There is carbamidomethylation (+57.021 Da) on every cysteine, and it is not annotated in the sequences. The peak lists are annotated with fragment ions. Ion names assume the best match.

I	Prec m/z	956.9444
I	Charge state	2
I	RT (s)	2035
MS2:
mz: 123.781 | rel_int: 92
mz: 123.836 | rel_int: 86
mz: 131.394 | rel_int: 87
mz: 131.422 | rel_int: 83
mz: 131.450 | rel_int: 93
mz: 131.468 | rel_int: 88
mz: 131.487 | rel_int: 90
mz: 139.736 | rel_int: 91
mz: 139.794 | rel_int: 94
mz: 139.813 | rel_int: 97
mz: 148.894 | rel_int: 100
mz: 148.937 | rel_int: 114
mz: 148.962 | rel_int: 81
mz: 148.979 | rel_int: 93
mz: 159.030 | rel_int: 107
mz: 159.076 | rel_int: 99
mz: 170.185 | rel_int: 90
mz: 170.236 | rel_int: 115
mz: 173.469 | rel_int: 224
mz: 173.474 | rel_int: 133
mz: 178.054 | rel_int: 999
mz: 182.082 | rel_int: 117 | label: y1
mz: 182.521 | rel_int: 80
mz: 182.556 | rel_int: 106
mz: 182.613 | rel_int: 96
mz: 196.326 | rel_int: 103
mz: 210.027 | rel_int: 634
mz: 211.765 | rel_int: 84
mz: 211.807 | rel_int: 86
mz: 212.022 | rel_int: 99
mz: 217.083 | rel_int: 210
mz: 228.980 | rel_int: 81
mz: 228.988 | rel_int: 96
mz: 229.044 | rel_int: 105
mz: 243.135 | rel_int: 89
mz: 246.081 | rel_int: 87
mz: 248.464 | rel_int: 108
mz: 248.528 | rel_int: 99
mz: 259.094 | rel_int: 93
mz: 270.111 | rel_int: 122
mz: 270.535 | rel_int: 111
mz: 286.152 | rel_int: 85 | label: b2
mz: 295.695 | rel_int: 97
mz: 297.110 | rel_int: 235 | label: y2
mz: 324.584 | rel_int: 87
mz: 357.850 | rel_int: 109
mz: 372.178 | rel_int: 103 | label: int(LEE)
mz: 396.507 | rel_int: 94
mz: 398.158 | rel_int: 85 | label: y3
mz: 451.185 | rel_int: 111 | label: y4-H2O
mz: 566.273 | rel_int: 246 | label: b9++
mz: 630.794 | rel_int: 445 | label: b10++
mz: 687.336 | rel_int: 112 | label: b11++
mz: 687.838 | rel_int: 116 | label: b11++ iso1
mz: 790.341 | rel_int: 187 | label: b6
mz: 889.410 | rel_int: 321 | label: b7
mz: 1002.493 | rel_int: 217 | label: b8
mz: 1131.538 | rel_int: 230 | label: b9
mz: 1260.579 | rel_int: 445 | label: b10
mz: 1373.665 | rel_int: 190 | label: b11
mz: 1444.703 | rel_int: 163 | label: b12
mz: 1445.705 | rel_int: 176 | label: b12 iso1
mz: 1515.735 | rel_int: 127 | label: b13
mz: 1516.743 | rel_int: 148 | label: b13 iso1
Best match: ERPYEDVLEELAATDY, 0.98
PTMs: none | Bond coverage: 11 of 15 | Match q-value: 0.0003 | Protein: Putative bacteriochlorophyllide d C-12(1)-methyltransferase (KsCSTR_20980, Q1Q2X1) | Protein positions: 196-211 | Organism: Kuenenia stuttgartiensis | Peptide ends: one end was not made by the enzyme

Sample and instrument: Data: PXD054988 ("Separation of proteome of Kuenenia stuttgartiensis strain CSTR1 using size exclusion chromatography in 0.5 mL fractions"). The origin of the sample is Candidatus Kuenenia stuttgartensis. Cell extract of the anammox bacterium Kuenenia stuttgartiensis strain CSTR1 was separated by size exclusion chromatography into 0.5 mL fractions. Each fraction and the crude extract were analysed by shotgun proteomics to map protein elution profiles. Sample details: run type: fraction series; strain: CSTR1; material: cell extract; extract: size exclusion fraction F17 (0.5 mL); fraction: F17. Cleaved with trypsin. Acquisition details: instrument Orbitrap Fusion, fragmentation HCD.